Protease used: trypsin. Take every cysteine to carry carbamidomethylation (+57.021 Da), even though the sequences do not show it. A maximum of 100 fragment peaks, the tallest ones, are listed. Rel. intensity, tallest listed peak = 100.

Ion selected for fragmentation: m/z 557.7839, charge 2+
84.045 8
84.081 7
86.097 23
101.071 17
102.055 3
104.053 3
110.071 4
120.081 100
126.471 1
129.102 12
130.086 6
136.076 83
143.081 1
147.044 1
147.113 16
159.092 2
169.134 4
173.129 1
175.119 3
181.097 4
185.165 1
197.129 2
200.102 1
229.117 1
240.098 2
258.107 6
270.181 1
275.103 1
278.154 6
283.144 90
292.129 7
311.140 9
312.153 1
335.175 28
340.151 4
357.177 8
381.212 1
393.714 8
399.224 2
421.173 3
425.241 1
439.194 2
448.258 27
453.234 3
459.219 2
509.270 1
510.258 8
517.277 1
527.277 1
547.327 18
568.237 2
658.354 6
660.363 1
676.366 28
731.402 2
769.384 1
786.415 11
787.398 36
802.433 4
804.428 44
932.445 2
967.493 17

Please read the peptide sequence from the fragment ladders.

Since the precursor at m/z 557.7839 has charge 2+, its neutral mass is 1113.553 Da.

The y-ion series, read from the C-terminus, with a start of 19.018 (water plus a proton):
y1 147.113: +128.095 = K
y2 278.154: +131.041 = M
y3 335.175: +57.021 = G
y4 448.258: +113.083 = L/I
y5 547.327: +99.069 = V
y6 676.366: +129.039 = E
y7 804.428: +128.062 = Q
y8 967.493: +163.065 = Y
Whole peptide (MH+) minus the last y ion: 147.07 = F

Beginning at a proton (1.007), read the b ions from the N-terminus:
b2 311.140: +310.133 = possibly F + Y (order not shown)
b3 439.194: +128.054 = Q
b4 568.237: +129.043 = E

With a calculated mass of 1113.553 Da, FYQEVLGMK is the matched peptide. The masses do not tell L from I, so that choice is not read from the ladders.

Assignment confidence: 99%
Peak assignments: 84.045 imm E-H2O | 84.081 imm K-NH3 | 86.097 imm L/I | 101.071 imm Q | 102.055 imm E | 104.053 imm M | 120.081 imm F | 129.102 y1-H2O | 130.086 y1-NH3 | 136.076 imm Y | 147.113 y1 | 229.117 EV internal | 240.098 QE-H2O internal | 258.107 QE internal | 270.181 VLG internal | 278.154 y2 | 283.144 a2 | 292.129 YQ internal | 311.140 b2 | 335.175 y3 | 357.177 QEV internal | 393.714 y7-H2O^2 | 399.224 EVLG internal | 421.173 YQE internal | 439.194 b3 | 448.258 y4 | 547.327 y5 | 568.237 b4 | 658.354 y6-H2O | 676.366 y6 | 786.415 y7-H2O | 787.398 y7-NH3 | 804.428 y7 | 967.493 y8